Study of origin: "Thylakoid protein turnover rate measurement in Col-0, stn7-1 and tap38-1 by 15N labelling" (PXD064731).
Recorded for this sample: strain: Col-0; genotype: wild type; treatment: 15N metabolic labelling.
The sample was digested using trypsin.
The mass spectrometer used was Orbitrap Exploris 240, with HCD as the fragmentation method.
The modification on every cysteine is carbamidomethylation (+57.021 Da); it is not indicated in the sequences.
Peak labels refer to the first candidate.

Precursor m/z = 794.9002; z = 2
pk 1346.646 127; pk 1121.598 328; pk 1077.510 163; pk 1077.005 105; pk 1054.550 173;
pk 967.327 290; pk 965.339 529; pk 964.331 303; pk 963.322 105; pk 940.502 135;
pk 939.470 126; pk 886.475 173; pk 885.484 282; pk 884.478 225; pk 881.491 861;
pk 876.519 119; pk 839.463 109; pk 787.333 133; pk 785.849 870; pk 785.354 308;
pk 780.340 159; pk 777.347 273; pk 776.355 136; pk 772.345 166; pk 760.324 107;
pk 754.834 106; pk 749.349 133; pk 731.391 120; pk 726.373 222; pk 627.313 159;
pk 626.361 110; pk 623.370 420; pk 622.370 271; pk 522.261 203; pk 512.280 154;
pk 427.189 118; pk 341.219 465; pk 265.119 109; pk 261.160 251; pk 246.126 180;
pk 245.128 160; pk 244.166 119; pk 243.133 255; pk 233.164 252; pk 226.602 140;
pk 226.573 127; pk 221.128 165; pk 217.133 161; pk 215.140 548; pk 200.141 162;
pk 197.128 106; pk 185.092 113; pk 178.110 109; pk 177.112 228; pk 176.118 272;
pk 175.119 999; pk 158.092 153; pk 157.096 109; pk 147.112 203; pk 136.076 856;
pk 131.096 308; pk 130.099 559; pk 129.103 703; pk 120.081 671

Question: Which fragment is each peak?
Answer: 136.076: Imm-Y, 129.103: y1-H2O, 215.140: a2, 341.219: y3, 243.133: b2, 726.373: y7, 147.112: y1, 1054.550: y10, 1077.510: b9, 627.313: y6, 512.280: y5, 940.502: y9, 1346.646: y12, 244.166: y2, 839.463: y8

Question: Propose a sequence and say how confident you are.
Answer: EIYENTLVDGNPPK
Estimated confidence: 99%

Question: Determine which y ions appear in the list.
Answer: y1, y2, y3, y5, y6, y7, y8, y9, y10 and y12.

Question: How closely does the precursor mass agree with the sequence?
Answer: The theoretical m/z is 794.8963, which gives an error of +4.9 ppm.